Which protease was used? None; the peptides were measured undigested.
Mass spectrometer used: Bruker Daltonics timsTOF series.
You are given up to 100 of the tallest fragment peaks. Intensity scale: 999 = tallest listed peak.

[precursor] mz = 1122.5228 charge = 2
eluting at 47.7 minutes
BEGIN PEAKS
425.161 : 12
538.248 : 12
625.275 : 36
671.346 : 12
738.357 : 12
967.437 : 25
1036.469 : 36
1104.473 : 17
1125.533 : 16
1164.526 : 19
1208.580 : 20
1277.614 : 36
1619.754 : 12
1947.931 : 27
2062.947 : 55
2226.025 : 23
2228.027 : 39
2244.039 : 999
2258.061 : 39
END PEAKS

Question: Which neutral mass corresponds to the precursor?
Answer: A neutral mass of 2243.031 Da follows from (m/z − 1.00728) × 2.

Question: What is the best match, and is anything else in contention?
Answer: FGKWSTDDVQINDISLQDY (prob. 0.99)

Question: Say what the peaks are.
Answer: 425.161 is y3+ +QDY | 538.248 is y4+ +L | 625.275 is y5+ +S | 738.357 is y6+ +I | 967.437 is y8+ +ND | 1208.580 is y10+ +QI | 1036.469 is b9+ | 1164.526 is b10+ +Q | 1277.614 is b11+ +I | 1619.754 is b14+ +NDI | 1947.931 is b17+ +SLQ | 2062.947 is b18+ +D | 2244.039 is parent+

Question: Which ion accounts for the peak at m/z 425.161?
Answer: Identity of m/z 425.161: y3+ - the last 3 residues (QDY), charge 1+.